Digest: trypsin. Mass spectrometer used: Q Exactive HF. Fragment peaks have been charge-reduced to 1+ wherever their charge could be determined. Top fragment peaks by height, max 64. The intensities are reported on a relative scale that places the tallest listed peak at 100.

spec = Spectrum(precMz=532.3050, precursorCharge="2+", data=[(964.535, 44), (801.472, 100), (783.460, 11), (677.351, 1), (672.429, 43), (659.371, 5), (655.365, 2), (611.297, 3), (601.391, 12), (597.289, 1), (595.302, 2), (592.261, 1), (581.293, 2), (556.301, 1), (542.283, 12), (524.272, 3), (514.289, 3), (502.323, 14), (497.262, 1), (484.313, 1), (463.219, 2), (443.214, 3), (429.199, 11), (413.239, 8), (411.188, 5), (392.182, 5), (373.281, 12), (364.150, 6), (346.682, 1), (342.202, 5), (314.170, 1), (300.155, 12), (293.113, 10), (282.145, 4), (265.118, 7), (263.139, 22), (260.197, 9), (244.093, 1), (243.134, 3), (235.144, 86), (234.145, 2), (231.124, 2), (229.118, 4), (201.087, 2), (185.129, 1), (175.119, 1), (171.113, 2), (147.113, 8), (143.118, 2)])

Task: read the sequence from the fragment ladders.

The precursor's neutral mass is 1062.595 Da, given m/z 532.3050 and charge 2+.

Take water plus a proton (19.018) as the start and read the y series from the C-terminus:
y1 147.113: +128.095 = K
y2 260.197: +113.084 = L/I
y3 373.281: +113.084 = L/I
y4 502.323: +129.042 = E
y5 601.391: +99.068 = V
y6 672.429: +71.038 = A
y7 801.472: +129.043 = E
y8 964.535: +163.063 = Y
Step from the last y ion to MH+: 99.07 = V

From the N-terminus, the b series, with one proton (1.007) as its origin:
b2 263.139: +262.132 = perhaps V + Y (order unknown)
b3 392.182: +129.043 = E
b4 463.219: +71.037 = A

The peptide assignment is VYEAVELLK, for which the calculated mass is 1062.596 Da. Telling L from I takes more than these masses.

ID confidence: 0.99
Annotated peaks: internal AV-CO = 143.118, y(1) = 147.113, internal AV = 171.113, internal EA = 201.087, internal VE = 229.118, a(2) = 235.144, internal EL = 243.134, y(2) = 260.197, b(2) = 263.139, internal YE-CO = 265.118, internal EAV-H2O = 282.145, internal YE = 293.113, internal EAV = 300.155, internal VEL = 342.202, internal YEA = 364.150, y(3) = 373.281, b(3) = 392.182, internal AVEL = 413.239, internal EAVE = 429.199, b(4) = 463.219, y(4)-H2O = 484.313, y(4) = 502.323, y(5) = 601.391, y(6) = 672.429, y(7)-H2O = 783.460, y(7) = 801.472, y(8) = 964.535